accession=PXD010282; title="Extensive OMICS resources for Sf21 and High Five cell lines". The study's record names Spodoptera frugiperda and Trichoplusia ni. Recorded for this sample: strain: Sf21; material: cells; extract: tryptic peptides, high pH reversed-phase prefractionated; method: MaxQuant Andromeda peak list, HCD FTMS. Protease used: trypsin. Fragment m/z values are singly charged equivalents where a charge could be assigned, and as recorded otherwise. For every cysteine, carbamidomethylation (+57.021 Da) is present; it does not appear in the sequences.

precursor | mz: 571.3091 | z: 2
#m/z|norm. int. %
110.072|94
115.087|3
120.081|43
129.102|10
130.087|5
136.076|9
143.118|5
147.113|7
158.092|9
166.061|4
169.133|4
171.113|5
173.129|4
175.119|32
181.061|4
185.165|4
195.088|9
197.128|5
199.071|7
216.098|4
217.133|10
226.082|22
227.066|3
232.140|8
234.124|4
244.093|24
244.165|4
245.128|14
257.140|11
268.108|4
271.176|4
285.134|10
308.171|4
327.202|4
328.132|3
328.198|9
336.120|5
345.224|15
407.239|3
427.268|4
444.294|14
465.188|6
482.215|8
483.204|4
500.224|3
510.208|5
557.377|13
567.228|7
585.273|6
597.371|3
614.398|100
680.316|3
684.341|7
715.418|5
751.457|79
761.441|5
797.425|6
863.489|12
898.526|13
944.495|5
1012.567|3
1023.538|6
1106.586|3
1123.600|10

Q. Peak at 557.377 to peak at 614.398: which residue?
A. Peak-to-peak difference 57.021; matches glycine (G), residue mass 57.021.

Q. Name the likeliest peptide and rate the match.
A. ENFHGLVGIR (99%)

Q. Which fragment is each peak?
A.
ion	m/z
Imm-H	110.072
Imm-F	120.081
internal-GL-CO	143.118
y1-NH3+	158.092
internal-GL	171.113
y1+	175.119
internal-HG	195.088
a2+	216.098
b2-H2O+	226.082
b2-NH3+	227.066
b2+	244.093
internal-FH-CO	257.140
y2-NH3+	271.176
internal-FH	285.134
internal-HGL	308.171
internal-GLVG	327.202
y3-NH3+	328.198
y3+	345.224
internal-HGLV	407.239
y4-NH3+	427.268
y4+	444.294
b4-H2O+	510.208
y5+	557.377
b5-H2O+	567.228
y6-NH3+	597.371
y6+	614.398
b6-H2O+	680.316
y7+	751.457
y8+	898.526
y9+	1012.567